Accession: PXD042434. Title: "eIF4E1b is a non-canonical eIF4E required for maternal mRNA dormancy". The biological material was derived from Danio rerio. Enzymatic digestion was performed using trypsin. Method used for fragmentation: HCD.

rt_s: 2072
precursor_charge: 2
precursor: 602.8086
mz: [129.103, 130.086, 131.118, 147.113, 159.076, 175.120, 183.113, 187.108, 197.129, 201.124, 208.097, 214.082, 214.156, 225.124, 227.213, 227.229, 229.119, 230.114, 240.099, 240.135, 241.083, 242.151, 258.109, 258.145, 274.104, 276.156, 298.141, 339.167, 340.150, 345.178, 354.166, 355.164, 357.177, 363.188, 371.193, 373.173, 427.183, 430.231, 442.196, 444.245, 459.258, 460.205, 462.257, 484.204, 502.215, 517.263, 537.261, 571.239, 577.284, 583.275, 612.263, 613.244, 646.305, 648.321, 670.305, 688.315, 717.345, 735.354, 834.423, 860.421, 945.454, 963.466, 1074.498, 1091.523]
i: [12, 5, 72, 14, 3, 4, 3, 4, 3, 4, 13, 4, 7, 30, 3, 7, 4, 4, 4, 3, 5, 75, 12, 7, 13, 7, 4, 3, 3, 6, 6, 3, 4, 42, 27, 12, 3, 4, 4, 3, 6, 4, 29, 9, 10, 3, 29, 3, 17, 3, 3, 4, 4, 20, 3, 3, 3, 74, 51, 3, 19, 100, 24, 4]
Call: LQEVSADVSEK
Assignment confidence: very high
Also possible: nothing close
Calculated monoisotopic mass: 1203.5983 Da | Precursor error: +3.6 ppm | Bonds covered: 10 of 10 | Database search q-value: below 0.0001 | Source protein: Transferrin receptor protein 1 (tfr1a, Q5MPX4) | Neutral mass: 1203.603 Da
Explained peaks: y9 963.47 | b2 242.15 | y7 735.35 | y8 834.42 | y3 363.19 | b2-NH3 225.12 | y10-H2O 2+ 537.26 | y4 462.26 | b3 371.19 | y10-NH3 1074.50 | y6 648.32 | y9-H2O 945.45 | y5 577.28 | y1 147.11 | SAD internal 274.10 | QE internal 258.11 | VSAD internal 373.17 | y1-H2O 129.10 | y2 276.16 | a2 214.16 | y2-H2O 258.15 | y3-H2O 345.18 | b3-NH3 354.17 | y1-NH3 130.09 | VS internal 187.11 | QE-H2O internal 240.10 | y10 1091.52 | EV internal 229.12 | QEV internal 357.18 | EV-CO internal 201.12 | QE-CO internal 230.11 | y4-H2O 444.25 | SA internal 159.08 | y7-H2O 717.35 | QEV-H2O internal 339.17